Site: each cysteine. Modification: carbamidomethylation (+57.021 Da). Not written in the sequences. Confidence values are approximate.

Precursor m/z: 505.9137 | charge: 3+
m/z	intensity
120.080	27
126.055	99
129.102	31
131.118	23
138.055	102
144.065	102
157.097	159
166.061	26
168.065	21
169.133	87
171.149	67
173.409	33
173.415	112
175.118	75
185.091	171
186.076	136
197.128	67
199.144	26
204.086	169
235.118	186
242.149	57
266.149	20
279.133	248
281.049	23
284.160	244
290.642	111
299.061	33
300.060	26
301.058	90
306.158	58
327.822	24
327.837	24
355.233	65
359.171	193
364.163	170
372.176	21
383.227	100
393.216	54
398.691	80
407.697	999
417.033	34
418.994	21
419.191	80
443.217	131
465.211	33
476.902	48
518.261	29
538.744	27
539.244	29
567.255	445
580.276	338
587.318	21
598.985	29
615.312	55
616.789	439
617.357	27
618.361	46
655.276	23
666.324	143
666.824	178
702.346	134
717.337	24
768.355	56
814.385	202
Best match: SPVVGFDPHHHMR
How sure: almost certain, 99%
PTMs: none; Calculated monoisotopic mass: 1514.7201 Da
What each peak is: [(120.080, "imm. F"), (157.097, "a2"), (169.133, "int PV-CO"), (171.149, "int VV-CO"), (175.118, "y1"), (185.091, "b2"), (197.128, "int PV"), (199.144, "int VV"), (235.118, "int PH"), (266.149, "b3-H2O"), (284.160, "b3"), (290.642, "y4^2"), (306.158, "y2"), (355.233, "a4"), (359.171, "y5^2"), (372.176, "int PHH"), (383.227, "b4"), (407.697, "y6^2"), (419.191, "int VGFD"), (443.217, "y3"), (465.211, "y7^2"), (476.902, "y12^3"), (538.744, "y8^2"), (539.244, "y8^2 iso1"), (567.255, "y9^2"), (580.276, "y4"), (587.318, "b6"), (615.312, "int PVVGFD"), (616.789, "y10^2"), (666.324, "y11^2"), (666.824, "y11^2 iso1"), (702.346, "b7"), (717.337, "y5"), (814.385, "y6")]

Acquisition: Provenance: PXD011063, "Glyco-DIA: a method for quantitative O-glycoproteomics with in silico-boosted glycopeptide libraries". The sample originates from Homo sapiens. Method development for quantitative O-glycoproteomics using data-independent acquisition with a spectral library of core1 O-glycopeptides built from cell lines and human serum. Protein cleavage by trypsin. Instrument: Orbitrap Fusion; fragmentation: HCD.